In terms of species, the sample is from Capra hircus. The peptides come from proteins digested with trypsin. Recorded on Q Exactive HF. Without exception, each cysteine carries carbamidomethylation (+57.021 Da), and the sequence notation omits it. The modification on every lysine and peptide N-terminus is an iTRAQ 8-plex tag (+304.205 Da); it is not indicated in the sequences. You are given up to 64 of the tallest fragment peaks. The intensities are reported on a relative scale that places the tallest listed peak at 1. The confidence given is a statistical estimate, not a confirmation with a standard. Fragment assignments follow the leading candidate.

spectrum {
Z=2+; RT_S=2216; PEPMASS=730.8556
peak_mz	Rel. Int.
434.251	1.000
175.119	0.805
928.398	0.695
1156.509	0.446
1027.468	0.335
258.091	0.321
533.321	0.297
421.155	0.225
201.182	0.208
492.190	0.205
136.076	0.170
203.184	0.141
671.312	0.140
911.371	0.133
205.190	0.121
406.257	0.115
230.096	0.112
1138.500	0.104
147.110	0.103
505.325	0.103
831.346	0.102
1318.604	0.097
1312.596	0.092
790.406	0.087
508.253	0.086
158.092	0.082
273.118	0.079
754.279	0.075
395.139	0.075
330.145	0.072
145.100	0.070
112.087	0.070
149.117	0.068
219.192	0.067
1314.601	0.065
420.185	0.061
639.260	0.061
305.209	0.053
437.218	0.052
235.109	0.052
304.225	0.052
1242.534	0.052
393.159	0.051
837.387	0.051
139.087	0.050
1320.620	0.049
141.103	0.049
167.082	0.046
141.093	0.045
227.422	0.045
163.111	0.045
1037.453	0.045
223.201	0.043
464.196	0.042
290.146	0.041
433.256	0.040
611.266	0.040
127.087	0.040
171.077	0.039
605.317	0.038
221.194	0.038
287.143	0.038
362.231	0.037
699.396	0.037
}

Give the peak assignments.
mz,ion
175.119,y1 +R
290.146,y2 +D
437.218,y3 +F
508.253,y4 +A
671.312,y5 +Y
831.346,y6 +C
928.398,y7 +P
1027.468,y8 +V
434.251,b1 +E
533.321,b2 +V
790.406,b4 +PC
158.092,y1-NH3
273.118,y2-NH3
420.185,y3-NH3
911.371,y7-NH3
406.257,a1
505.325,a2
230.096,PC-CO internal
235.109,YA internal
258.091,PC internal
395.139,CYA internal
421.155,PCY internal
492.190,PCYA internal
639.260,PCYAF internal
112.087,imm. R-NH3
136.076,imm. Y

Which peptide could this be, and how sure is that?
- EVPCYAFDR 0.99

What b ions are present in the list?
b1, b2 and b4.